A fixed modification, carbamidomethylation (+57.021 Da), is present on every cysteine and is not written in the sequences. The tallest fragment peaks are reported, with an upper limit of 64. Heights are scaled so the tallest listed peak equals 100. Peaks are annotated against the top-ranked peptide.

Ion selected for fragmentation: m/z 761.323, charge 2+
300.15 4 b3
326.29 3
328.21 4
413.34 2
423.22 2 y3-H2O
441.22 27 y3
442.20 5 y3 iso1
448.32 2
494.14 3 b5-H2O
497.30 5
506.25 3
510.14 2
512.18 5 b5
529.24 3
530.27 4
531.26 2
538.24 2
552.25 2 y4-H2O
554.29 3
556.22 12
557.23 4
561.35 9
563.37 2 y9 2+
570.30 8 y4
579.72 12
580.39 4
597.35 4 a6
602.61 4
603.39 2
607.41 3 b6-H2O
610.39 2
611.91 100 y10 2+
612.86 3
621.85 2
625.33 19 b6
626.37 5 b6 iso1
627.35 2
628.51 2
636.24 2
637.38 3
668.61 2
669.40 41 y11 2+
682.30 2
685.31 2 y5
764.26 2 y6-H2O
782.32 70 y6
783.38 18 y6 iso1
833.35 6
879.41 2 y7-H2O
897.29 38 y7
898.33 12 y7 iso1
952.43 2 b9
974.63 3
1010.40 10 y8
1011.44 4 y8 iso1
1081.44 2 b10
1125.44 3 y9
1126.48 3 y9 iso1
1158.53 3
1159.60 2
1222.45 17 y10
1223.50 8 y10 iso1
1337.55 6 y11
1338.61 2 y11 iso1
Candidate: LADPDLDPDEM[Oxidation]M[Oxidation]K 0.99
Modifications: oxidation on M11 and oxidation on M12 | Molecular formula: C62H100N14O26S2 | Explained intensity: 79% | Observed mass: 1520.631 Da | Stretches of unproven order: L1-A2, M11-K13

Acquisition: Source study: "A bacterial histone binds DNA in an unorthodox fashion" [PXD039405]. Experimental condition: organism: Bdellovibrio bacteriovorus; material: cells; extract: sucrose gradient top fraction (soluble cytosolic proteins); method: LTQ Orbitrap Velos, CID, 120 min stepped gradient. Proteins were subjected to digestion with trypsin. Method used for fragmentation: CID. The fragment scans are low resolution (about ±0.5 m/z).